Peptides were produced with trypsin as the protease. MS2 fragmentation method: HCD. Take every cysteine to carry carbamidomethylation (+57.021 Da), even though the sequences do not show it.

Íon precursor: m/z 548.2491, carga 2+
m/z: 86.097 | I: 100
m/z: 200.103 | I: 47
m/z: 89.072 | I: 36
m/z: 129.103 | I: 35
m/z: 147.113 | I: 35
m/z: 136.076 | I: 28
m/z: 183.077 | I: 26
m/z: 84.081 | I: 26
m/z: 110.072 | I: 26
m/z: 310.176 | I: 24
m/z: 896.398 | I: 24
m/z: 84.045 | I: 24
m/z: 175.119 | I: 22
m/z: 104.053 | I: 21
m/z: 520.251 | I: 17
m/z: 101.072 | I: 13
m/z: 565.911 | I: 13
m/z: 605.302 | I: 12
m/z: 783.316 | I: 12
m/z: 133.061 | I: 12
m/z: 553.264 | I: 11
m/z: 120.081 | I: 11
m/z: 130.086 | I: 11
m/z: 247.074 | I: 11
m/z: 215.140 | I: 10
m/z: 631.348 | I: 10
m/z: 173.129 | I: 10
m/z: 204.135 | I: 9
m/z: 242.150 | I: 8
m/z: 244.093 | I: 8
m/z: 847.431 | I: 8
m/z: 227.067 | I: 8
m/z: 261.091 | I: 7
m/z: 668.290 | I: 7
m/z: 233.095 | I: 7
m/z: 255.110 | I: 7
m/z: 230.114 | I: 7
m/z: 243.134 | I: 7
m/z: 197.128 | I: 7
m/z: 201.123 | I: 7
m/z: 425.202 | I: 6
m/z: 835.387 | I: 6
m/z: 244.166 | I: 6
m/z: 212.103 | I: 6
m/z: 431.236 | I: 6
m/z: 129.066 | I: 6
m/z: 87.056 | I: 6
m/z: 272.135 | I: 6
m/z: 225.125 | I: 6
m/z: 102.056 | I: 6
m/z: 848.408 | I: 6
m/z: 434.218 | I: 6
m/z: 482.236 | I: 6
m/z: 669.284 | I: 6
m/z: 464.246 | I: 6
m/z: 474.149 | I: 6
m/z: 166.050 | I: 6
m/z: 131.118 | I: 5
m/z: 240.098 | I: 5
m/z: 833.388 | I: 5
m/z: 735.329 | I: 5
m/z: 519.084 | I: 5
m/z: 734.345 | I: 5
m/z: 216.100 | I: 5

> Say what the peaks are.
84.045 imm. Q-NH3, 84.081 imm. K-NH3, 86.097 imm. L/I, 101.072 imm. Q, 129.103 y1-H2O, 130.086 y1-NH3, 136.076 imm. Y, 147.113 y1, 183.077 b2-NH3, 200.103 b2, 244.093 int. DGA, 310.176 y2, 425.202 y3, 553.264 y5, 668.290 y6, 783.316 y7, 896.398 y8

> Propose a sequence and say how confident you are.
{"AQLDDGADYK": "fairly high"}

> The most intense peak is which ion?
What appears at m/z 86.097 is imm. L/I, namely the immonium ion of leucine or isoleucine.

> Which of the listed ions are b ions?
b2.

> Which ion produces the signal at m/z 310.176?
The ion y2 gives the peak at m/z 310.176; it corresponds to the last 2 residues (YK), charge 1+.

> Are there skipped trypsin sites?
Count: 0.